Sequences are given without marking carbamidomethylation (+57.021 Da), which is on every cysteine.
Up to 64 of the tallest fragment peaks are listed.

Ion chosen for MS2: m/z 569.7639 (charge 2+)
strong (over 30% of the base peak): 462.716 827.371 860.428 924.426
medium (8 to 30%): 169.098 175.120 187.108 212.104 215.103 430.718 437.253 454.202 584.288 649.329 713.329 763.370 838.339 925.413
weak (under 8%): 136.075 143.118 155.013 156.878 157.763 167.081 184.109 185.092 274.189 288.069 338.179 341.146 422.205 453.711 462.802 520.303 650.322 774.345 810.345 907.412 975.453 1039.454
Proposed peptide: VDPNEM[+15.9949]YVR
Reliability: 99%
Calculated monoisotopic mass: 1137.5125 Da
Precursor error: +0.7 ppm
Measured neutral mass: 1137.513 Da
Interpreted peaks: {"y1 +R": 175.120, "y2 +V": 274.189, "y3 +Y": 437.253, "y4 +M[+15.9949]": 584.288, "y5 +E": 713.329, "y6 +N": 827.371, "y7 +P": 924.426, "y7^2": 462.716, "y8 +D": 1039.454, "b2 +VD": 215.103, "y5-CH4SO": 649.329, "y6-CH4SO": 763.370, "y6-NH3": 810.345, "y7-CH4SO": 860.428, "y7-NH3": 907.412, "y7-CH4SO^2": 430.718, "y7-H2O^2": 453.711, "y7-NH3^2": 454.202, "y8-CH4SO": 975.453, "a2": 187.108, "int(PN-CO)": 184.109, "int(PN)": 212.104, "int(PNE)": 341.146, "Imm-Y": 136.075}

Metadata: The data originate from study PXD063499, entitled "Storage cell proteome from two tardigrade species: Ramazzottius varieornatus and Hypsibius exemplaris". Organisms in this study: Ramazzottius varieornatus and Hypsibius exemplaris. Experimental condition: material: storage cells; treatment: starved 48 h. The protein sample was treated with trypsin for digestion. How were the spectra acquired? On Orbitrap Exploris 480, using HCD.